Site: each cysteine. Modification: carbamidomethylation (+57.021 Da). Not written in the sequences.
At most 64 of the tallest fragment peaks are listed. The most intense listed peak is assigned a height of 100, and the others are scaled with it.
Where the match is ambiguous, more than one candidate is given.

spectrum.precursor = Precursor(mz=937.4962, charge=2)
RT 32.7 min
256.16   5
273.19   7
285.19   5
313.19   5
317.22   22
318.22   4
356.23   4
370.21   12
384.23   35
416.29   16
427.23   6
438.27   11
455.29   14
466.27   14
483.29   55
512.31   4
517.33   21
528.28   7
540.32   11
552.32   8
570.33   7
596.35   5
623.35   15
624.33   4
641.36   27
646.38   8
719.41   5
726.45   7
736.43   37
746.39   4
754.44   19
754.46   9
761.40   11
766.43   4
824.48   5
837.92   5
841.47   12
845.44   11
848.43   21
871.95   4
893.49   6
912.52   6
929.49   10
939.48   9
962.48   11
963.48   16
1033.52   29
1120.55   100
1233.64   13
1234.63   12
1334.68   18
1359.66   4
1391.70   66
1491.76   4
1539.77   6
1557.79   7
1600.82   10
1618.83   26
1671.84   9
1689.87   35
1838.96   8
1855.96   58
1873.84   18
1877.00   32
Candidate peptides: {"AIAQVGTISANSDETVGKL": "99%"}
Molecular formula: C79H136N22O30; Monoisotopic mass: 1872.9793 Da; Precursor error: -0.8 ppm; Share of listed intensity explained: 72%; Backbone bonds with an ion: 16 of 18; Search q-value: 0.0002; Termini: one end was not made by the enzyme
Assigned peaks: 256.16 b3, 285.19 internal VGK, 313.19 internal IAQ, 317.22 y3, 356.23 a4, 384.23 b4, 416.29 y4, 455.29 a5, 466.27 b5-NH3, 483.29 b5, 517.33 y5, 540.32 b6, 623.35 b7-H2O, 624.33 b7-NH3, 641.36 b7, 646.38 y6, 726.45 a8, 736.43 b8-H2O, 754.44 b8, 761.40 y7, 841.47 b9, 845.44 y17 2+, 848.43 y8, 871.95 b18 2+, 912.52 b10, 962.48 y9, 1033.52 y10, 1120.55 y11, 1233.64 y12, 1334.68 y13, 1391.70 y14, 1539.77 b16-H2O, 1557.79 b16, 1600.82 y16-H2O, 1618.83 y16, 1671.84 y17-H2O, 1689.87 y17

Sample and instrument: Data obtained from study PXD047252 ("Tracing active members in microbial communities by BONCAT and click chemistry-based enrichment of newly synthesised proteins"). Organisms in this study: Saccharomyces cerevisiae and Escherichia coli str. K-12 substr. W3110. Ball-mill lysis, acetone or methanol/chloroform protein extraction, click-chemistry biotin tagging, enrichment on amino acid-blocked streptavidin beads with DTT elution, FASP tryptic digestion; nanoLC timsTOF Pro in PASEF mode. The sample: extract: newly synthesised protein eluate (amino acid-blocked streptavidin beads). Proteins were subjected to digestion with trypsin. Instrument of acquisition: Bruker Daltonics timsTOF series.